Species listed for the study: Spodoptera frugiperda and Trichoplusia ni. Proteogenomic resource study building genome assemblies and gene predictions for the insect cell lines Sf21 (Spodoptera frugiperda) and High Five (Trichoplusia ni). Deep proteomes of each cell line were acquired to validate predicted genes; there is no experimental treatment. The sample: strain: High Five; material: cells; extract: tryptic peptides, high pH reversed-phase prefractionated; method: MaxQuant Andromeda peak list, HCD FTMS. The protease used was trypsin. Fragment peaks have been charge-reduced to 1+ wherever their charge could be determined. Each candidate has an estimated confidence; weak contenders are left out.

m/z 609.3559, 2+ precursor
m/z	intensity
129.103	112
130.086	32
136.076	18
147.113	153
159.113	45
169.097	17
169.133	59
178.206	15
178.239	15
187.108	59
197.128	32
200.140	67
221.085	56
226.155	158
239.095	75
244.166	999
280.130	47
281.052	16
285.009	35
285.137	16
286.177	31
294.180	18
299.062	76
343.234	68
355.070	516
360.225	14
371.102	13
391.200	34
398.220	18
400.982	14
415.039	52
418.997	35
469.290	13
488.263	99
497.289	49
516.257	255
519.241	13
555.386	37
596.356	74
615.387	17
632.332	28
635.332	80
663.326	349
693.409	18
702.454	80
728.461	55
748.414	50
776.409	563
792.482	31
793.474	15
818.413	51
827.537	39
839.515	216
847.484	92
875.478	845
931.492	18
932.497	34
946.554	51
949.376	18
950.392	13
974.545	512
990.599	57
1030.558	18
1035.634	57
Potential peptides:
- [-17.0265]-QAPVHFLVVPK: very strong, 99%
Modifications: cyclisation to pyroglutamate on the N-terminus; Bond coverage: 9 of 10; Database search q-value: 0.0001; Precursor neutral mass: 1216.697 Da
Annotated peaks:
129.103	112	y1-H2O
130.086	32	y1-NH3
136.076	18	?
147.113	153	y1
159.113	45	?
169.097	17	int AP
169.133	59	int PV-CO
178.206	15	?
178.239	15	?
187.108	59	?
197.128	32	int PV
200.140	67	?
221.085	56	?
226.155	158	y2-H2O
239.095	75	?
244.166	999	y2
280.130	47	b3
281.052	16	?
285.009	35	?
285.137	16	int HF
286.177	31	?
294.180	18	?
299.062	76	?
343.234	68	y3
355.070	516	?
360.225	14	?
371.102	13	?
391.200	34	?
398.220	18	int HFL
400.982	14	?
415.039	52	?
418.997	35	?
469.290	13	?
488.263	99	a5
497.289	49	int VHFL
516.257	255	b5
519.241	13	?
555.386	37	y5
596.356	74	?
615.387	17	?
632.332	28	?
635.332	80	a6
663.326	349	b6
693.409	18	int PVHFLV
702.454	80	y6
728.461	55	?
748.414	50	a7
776.409	563	b7
792.482	31	?
793.474	15	?
818.413	51	?
827.537	39	?
839.515	216	y7
847.484	92	a8
875.478	845	b8
931.492	18	?
932.497	34	?
946.554	51	a9
949.376	18	?
950.392	13	?
974.545	512	b9
990.599	57	?
1030.558	18	?
1035.634	57	y9